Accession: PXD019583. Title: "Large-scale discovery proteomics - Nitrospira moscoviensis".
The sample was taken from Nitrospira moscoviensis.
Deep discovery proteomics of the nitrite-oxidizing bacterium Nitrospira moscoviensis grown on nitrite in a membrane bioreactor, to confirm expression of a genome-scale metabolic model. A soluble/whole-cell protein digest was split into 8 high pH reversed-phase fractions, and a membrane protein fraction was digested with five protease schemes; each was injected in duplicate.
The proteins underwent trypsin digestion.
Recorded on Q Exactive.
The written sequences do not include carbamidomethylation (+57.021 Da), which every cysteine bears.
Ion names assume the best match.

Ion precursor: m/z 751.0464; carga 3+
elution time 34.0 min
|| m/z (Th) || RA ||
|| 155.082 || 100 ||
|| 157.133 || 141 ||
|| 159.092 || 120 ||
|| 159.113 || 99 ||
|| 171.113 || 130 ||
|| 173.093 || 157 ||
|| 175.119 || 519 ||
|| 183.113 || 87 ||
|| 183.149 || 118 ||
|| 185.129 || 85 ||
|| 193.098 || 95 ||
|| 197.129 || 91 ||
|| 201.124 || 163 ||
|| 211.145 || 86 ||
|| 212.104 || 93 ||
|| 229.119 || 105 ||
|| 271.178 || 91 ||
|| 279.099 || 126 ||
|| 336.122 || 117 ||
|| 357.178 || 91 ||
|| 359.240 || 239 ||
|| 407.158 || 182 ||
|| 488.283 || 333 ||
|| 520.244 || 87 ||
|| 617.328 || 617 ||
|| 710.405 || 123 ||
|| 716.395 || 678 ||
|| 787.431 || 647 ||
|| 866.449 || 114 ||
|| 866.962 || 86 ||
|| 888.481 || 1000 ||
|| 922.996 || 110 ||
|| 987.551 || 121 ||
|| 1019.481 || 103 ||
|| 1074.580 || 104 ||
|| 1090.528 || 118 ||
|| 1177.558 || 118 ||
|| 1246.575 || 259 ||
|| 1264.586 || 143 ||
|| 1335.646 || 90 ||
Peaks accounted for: 175.119 y1 +R; 359.240 y3 +AI; 488.283 y4 +E; 617.328 y5 +E; 716.395 y6 +V; 787.431 y7 +A; 888.481 y8 +T; 987.551 y9 +V; 1074.580 y10 +S; 866.449 y16++; 922.996 y17++ +L; 407.158 b4; 520.244 b5 +L; 1019.481 b9; 1090.528 b10 +A; 1177.558 b11 +S; 1264.586 b12 +S; 271.178 y2-NH3; 1246.575 b12-H2O; 155.082 internal-TA-H2O; 157.133 internal-AI-CO; 171.113 internal-AV; 173.093 internal-TA; 183.113 internal-VT-H2O; 185.129 internal-AI; 201.124 internal-VT; 229.119 internal-DL; 279.099 internal-YD; 336.122 internal-GYD
Peptide candidates:
- AGYDLLDRDASSVTAVEEAIR [99%]
Formula: C95H155N27O36 | Mass error: +2.0 ppm | Intensity explained: 86% | Bond coverage: 13 of 20 | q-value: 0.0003 | Source protein: Isoaspartyl peptidase (iaaA, A0A0K2GJH6) | Position in protein: 15-35 | Species: Nitrospira moscoviensis | Neutral mass: 2250.117 Da | Stretches of unproven order: A1-D4, L6-D9, A19-I20